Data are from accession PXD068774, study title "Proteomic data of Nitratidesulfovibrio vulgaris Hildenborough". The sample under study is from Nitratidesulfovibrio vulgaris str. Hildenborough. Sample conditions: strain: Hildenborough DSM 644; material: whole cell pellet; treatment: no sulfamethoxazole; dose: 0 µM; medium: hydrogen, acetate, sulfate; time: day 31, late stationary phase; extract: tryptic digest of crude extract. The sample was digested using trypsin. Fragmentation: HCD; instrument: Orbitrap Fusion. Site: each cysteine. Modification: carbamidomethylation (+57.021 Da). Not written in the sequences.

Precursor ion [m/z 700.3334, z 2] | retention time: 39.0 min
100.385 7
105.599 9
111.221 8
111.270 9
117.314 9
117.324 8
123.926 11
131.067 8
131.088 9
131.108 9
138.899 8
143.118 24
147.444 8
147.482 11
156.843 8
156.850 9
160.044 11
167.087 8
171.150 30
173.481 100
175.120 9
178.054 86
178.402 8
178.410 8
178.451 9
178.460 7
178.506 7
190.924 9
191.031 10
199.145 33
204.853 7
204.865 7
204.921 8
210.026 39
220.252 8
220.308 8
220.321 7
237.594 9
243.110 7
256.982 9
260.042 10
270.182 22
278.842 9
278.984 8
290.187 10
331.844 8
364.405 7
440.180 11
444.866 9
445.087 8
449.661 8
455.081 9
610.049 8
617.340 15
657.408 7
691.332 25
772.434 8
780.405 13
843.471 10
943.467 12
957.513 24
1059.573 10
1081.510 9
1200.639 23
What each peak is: y1 +R (175.120); y6 (617.340); y7 +Y (780.405); y8 +Y (943.467); b3 +QGG (243.110); b5-NH3 (440.180); precursor-H2O++ (691.332)
Putative peptide: QGGVDYYAGQSVR - 0.90
Modifications: none | Formula: C60H90N18O21 | Calculated monoisotopic mass: 1398.6528 Da | Precursor error: -0.4 ppm | Matched intensity: 11% | Bonds covered: 5 of 12 | Protein's organism: Nitratidesulfovibrio vulgaris | Precursor neutral mass: 1398.652 Da | Residues the ladder does not order: Q1-G3, V4-D5, A8-V12
Likely co-fragmented peptide: VVAATNADLAQAVR (2+), giving b2 (199.145); b3 (270.182); y6 (657.408); y7 (772.434); y8 (843.471); y9 (957.513); y12 (1200.639)